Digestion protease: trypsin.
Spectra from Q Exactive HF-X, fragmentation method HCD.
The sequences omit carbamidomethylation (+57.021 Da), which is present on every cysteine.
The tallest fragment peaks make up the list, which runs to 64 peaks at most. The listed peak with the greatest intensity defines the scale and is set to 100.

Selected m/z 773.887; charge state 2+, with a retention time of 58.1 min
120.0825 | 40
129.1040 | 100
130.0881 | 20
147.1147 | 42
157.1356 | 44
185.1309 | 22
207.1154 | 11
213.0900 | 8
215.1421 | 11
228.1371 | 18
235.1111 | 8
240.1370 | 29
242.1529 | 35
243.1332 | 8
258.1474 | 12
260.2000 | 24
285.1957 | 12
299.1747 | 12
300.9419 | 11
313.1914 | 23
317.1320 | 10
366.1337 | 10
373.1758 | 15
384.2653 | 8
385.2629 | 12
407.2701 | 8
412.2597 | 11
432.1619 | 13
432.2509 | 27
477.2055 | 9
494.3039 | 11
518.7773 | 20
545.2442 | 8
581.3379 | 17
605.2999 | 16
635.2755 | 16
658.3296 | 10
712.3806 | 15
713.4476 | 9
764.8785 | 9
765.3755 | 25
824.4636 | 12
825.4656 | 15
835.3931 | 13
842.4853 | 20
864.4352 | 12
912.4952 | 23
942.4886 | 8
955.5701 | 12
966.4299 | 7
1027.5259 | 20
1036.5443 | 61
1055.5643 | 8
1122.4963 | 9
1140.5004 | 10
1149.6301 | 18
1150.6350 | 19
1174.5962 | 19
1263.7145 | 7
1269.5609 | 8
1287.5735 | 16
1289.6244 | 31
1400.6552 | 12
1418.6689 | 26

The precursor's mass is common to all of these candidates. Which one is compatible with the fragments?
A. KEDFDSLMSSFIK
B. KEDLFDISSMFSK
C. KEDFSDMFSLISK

Option A, KEDFDSLMSSFIK.

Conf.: firm, 99%
Peak labels:
* 120.0825 = imm F
* 129.1040 = y(1)-18
* 130.0881 = y(1)-17
* 147.1147 = y(1)
* 207.1154 = int(SF-28)
* 235.1111 = int(SF)
* 240.1370 = b(2)-18
* 258.1474 = b(2)
* 260.2000 = y(2)
* 373.1758 = b(3)
* 407.2701 = y(3)
* 494.3039 = y(4)
* 581.3379 = y(5)
* 635.2755 = b(5)
* 712.3806 = y(6)
* 764.8785 = precursor-18^2
* 765.3755 = precursor-17^2
* 825.4656 = y(7)
* 835.3931 = b(7)
* 912.4952 = y(8)
* 966.4299 = b(8)
* 1027.5259 = y(9)
* 1122.4963 = b(10)-18
* 1140.5004 = b(10)
* 1174.5962 = y(10)
* 1269.5609 = b(11)-18
* 1287.5735 = b(11)
* 1289.6244 = y(11)
* 1400.6552 = b(12)
* 1418.6689 = y(12)
Further peaks fit a co-eluting peptide: ALGAVVCGVDLIIPDYTKPSTK (3+, m/z 773.10): b(2) 185.1309, b(3) 242.1529, b(4) 313.1914, b(5) 412.2597, y(4) 432.2509, y(7) 824.4636, b(10) 942.4886, y(9) 1036.5443, b(11) 1055.5643, y(10) 1149.6301